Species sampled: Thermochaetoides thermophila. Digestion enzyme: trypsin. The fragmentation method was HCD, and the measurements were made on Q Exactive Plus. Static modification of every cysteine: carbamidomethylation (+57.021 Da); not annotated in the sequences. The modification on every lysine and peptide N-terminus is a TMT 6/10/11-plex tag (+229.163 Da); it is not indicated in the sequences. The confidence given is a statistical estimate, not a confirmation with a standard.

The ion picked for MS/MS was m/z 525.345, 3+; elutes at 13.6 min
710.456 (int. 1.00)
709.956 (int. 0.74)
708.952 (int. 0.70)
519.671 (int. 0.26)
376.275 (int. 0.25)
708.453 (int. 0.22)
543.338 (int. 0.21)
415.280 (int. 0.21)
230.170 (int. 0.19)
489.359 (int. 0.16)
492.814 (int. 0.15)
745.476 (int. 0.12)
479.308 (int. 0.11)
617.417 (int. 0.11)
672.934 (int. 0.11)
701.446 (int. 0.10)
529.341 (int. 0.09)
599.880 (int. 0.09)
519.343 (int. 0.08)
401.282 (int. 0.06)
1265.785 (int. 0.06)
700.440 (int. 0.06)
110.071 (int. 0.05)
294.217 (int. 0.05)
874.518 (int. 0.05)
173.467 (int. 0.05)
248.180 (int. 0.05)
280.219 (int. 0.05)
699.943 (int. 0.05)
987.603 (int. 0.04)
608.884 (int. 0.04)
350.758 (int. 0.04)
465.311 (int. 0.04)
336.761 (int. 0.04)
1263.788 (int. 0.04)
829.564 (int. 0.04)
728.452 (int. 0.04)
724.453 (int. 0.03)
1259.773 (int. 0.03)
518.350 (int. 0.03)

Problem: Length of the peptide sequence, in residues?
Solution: 7 residues.

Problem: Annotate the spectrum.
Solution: 519.671 prec-NH3+++; 376.275 y1; 543.338 b5++; 415.280 b3++; 230.170 tag ion; 489.359 y2; 745.476 y4; 479.308 b4++; 617.417 y3; 599.880 b6++; 519.343 prec-H2O+++; 294.217 b1++; 874.518 y5; 987.603 y6; 350.758 b2++; 728.452 y4-NH3

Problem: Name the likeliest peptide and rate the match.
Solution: KLEQQIK - 99%

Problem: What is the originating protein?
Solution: 26S proteasome regulatory subunit 7 homolog (CTHT_0054470, G0SBR1, Chaetomium thermophilum), residues 47 to 53.